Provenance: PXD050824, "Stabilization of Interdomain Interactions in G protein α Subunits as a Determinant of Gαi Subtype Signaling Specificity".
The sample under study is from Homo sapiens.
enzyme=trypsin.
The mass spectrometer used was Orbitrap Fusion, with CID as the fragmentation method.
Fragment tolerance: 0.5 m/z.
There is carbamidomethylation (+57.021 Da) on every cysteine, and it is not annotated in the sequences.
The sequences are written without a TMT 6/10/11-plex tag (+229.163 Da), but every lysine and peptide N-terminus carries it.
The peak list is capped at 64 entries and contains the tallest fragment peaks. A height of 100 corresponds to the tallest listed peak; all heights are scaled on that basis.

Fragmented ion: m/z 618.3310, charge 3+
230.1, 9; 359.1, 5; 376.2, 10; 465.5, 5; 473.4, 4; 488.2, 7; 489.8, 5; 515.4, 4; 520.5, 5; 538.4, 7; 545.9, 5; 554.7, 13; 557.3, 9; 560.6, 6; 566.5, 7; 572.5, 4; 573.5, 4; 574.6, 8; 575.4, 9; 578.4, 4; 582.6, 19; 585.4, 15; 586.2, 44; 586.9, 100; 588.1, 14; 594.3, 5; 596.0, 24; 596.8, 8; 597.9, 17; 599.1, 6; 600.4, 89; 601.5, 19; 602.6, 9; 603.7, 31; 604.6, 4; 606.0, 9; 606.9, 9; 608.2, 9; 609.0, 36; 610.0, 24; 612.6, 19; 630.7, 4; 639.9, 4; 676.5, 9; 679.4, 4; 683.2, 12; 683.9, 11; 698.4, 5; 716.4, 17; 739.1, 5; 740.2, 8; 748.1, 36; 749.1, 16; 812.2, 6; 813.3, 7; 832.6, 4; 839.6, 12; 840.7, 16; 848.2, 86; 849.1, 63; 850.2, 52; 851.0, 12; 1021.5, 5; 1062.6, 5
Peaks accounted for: 376.2 [y1 +K], 832.6 [y5], 545.9 [y8^2 +SGN], 639.9 [y10^2 +TS], 683.2 [y11^2 +S], 748.1 [y12^2 +E], 359.1 [b1 +E], 488.2 [b2 +E], 575.4 [b3 +S], 676.5 [b4 +T], 1021.5 [b8], 515.4 [y2-NH3], 716.4 [y4-NH3], 557.3 [b3-H2O], 612.6 [prec-H2O^3]
ID: EESTSSGNVSNRK
Certainty: confident
Mods: only the fixed ones
Formula: C69[13C]8H131N21[15N]2O29
Calculated monoisotopic mass: 1851.9692 Da
Precursor error: +1.1 ppm
Intensity explained: 15%
Bonds covered: 7 of 12
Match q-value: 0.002
Taxon: Homo sapiens
Neutral mass: 1851.971 Da